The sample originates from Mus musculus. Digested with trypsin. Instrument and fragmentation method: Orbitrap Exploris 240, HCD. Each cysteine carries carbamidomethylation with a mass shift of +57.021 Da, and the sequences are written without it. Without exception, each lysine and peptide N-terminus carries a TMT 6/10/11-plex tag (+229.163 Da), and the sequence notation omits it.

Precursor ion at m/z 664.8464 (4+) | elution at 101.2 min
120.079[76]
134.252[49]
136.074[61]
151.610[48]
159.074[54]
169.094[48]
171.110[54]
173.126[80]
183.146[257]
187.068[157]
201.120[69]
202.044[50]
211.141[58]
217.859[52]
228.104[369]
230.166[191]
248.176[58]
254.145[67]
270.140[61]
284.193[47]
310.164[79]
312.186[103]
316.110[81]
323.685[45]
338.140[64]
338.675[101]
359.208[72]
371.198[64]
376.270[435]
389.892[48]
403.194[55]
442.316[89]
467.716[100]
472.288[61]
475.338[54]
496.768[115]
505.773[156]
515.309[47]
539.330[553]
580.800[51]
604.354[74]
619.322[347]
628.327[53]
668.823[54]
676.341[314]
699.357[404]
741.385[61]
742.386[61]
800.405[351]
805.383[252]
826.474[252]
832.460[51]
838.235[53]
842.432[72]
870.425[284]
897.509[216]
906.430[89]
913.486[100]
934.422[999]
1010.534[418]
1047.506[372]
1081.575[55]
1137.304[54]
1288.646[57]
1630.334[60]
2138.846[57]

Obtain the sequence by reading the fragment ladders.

Converting the precursor at m/z 664.8464 (4+) to neutral mass gives 2655.356 Da.

y ions read from the C-terminal end; the starting point is water plus a proton (19.018):
y1 376.270: +357.252 = K(+229.16)
y2 539.330: +163.060 = Y
y3 699.357: +160.027 = C(+57.02)
y4 800.405: +101.048 = T
y5 913.486: +113.081 = L/I
y6 1010.534: +97.048 = P
y7 1081.575: +71.041 = A
From: last y ion; to: whole peptide (MH+); difference: 1574.79 = residues not identified by this step

b series, N-terminal end first, starting from the mass of a proton (1.007):
b1 359.208: +358.201 = E with the terminal +229.16
b2 472.288: +113.080 = L/I
b3 619.322: +147.034 = M(+15.99)
b4 676.341: +57.019 = G
b5 805.383: +129.042 = E
b6 934.422: +129.039 = E
b7 1047.506: +113.084 = L/I
b ion 1288.646: +241.140 = a gap that could be L/I + Q

The complement of y 1081.575 lies 287.15 from b 1288.646: a gap that could be M + R

These steps get as far as ELM(ox)GEEL<241.140><287.15>APLTCYK, leaving the gaps open. I and L are not distinguished.

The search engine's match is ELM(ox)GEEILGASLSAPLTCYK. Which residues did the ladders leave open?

The gap of 241.140 is LGA, calculated 241.143.
The gap of 287.15 is SLS, calculated 287.148.
Calculated mass 2655.391 Da; observed 2655.356 Da.

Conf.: confident
Explained peaks:
- 136.07: Imm-Y
- 159.07: internal AS
- 169.09: internal AP
- 171.11: internal LG
- 173.13: internal SL-28
- 183.15: internal PL-28
- 187.07: internal GE
- 201.12: internal SL
- 211.14: internal PL
- 230.17: intact tag
- 284.19: internal ILG
- 312.19: internal PLT
- 316.11: internal GEE
- 359.21: b1
- 376.27: y1
- 472.29: b2
- 496.77: y6-18(2+)
- 505.77: y6(2+)
- 539.33: y2
- 619.32: b3
- 676.34: b4
- 699.36: y3
- 741.39: b5-64
- 800.41: y4
- 805.38: b5
- 870.43: b6-64
- 906.43: a6
- 913.49: y5
- 934.42: b6
- 1010.53: y6
- 1047.51: b7
- 1081.58: y7
- 1288.65: b10